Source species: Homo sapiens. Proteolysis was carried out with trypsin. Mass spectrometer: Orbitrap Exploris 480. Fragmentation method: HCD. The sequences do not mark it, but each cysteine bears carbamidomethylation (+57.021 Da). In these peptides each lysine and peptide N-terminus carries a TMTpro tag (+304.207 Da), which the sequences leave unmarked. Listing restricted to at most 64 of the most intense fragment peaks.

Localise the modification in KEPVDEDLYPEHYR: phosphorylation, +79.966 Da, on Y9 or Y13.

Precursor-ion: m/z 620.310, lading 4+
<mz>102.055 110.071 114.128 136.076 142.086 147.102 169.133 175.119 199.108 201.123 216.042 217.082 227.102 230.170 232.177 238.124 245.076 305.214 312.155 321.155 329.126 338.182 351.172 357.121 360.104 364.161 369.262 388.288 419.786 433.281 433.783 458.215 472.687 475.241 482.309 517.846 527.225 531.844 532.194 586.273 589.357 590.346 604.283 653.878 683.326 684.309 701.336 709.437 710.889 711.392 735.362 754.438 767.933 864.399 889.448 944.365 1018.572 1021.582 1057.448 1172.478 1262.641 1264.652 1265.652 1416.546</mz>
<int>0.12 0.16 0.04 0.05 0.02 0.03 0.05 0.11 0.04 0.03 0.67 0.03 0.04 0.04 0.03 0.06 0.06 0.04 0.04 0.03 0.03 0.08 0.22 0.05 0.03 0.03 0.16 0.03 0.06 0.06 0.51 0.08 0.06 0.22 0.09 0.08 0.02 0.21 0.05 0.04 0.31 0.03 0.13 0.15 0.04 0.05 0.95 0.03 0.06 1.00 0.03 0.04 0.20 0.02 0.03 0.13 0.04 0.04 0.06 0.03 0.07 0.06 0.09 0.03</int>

Y9 is the modified position, so the peptide reads KEPVDEDLY[Phospho]PEHYR. On the basis of y5(2+) at 351.172, y3 at 475.241 and y5 at 701.336, the site that fits is Y9, not Y13.

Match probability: 0.99
Ion assignments: 102.055 is imm E, 110.071 is imm H, 136.076 is imm Y, 175.119 is y1, 199.108 is internal-EP-28, 216.042 is imm Y(ph), 217.082 is internal-DE-28, 227.102 is internal-EP, 238.124 is y3(2+), 245.076 is internal-DE, 305.214 is tag ion, 312.155 is internal-PVD, 321.155 is y2-17, 329.126 is internal-LY[Phospho]-28, 338.182 is y2, 351.172 is y5(2+), 357.121 is internal-LY[Phospho], 360.104 is internal-DED, 364.161 is internal-PEH, 369.262 is b1(2+), 433.783 is b2(2+), 458.215 is y3-17, 472.687 is y6(2+), 475.241 is y3, 482.309 is b3(2+), 527.225 is internal-PEHY, 531.844 is b4(2+), 586.273 is y4-18, 589.357 is b5(2+), 604.283 is y4, 653.878 is b6(2+), 683.326 is y5-18, 684.309 is y5-17, 701.336 is y5, 711.392 is b7(2+), 767.933 is b8(2+), 889.448 is b9(2+), 944.365 is y6, 1057.448 is y7, 1172.478 is y8, 1416.546 is y10